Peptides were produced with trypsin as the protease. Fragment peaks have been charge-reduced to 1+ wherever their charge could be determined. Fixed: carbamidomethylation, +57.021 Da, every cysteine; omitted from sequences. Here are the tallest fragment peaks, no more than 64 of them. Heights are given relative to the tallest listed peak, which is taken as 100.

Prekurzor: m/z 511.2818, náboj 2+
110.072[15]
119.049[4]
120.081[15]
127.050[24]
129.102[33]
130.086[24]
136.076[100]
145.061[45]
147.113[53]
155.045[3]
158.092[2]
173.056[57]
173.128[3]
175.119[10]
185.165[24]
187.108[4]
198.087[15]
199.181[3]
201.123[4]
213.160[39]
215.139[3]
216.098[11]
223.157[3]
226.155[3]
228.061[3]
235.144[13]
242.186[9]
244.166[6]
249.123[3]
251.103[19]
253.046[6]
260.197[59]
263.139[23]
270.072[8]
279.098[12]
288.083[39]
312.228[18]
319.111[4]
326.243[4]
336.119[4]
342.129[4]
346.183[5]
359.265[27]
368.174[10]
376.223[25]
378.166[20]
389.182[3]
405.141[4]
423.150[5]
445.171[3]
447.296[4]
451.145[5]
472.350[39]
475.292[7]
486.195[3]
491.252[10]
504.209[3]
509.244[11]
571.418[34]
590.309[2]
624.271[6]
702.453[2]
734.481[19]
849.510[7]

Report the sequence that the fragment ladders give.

The 2+ precursor ion, m/z 511.2818, has neutral mass 1020.549 Da.

We read the y series from the C-terminus, starting from water plus a proton (19.018):
y1 147.113: +128.095 = K
y2 260.197: +113.084 = L/I
y3 359.265: +99.068 = V
y4 472.350: +113.085 = L/I
y5 571.418: +99.068 = V
y6 734.481: +163.063 = Y
y7 849.510: +115.029 = D
Last y ion to MH+: 172.05 = a gap that fits D + G (order open)

Reading from the N-terminal end, the b series starts at a proton (1.007):
b2 173.056: +172.049 = a gap that fits D + G (order open)
b3 288.083: +115.027 = D
b4 451.145: +163.062 = Y

The steps fix [gap 172.049]DYVLVLK, where a mass stands for residues that they leave open. L stands for leucine or isoleucine, which have the same mass.

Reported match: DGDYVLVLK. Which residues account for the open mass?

172.049: DG, 172.048 by calculation
Peptide mass: 1020.549 Da (calculated).

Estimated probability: 99%
Annotation: 129.102 -> y1-H2O, 130.086 -> y1-NH3, 136.076 -> immonium Y, 145.061 -> a2, 147.113 -> y1, 155.045 -> b2-H2O, 173.056 -> b2, 185.165 -> VL-CO internal, 213.160 -> VL internal, 235.144 -> YV-CO internal, 242.186 -> y2-H2O, 251.103 -> DY-CO internal, 260.197 -> y2, 263.139 -> YV internal, 270.072 -> b3-H2O, 279.098 -> DY internal, 288.083 -> b3, 312.228 -> VLV internal, 326.243 -> LVL internal, 336.119 -> GDY internal, 359.265 -> y3, 376.223 -> YVL internal, 378.166 -> DYV internal, 423.150 -> a4, 451.145 -> b4, 472.350 -> y4, 475.292 -> YVLV internal, 491.252 -> DYVL internal, 571.418 -> y5, 734.481 -> y6, 849.510 -> y7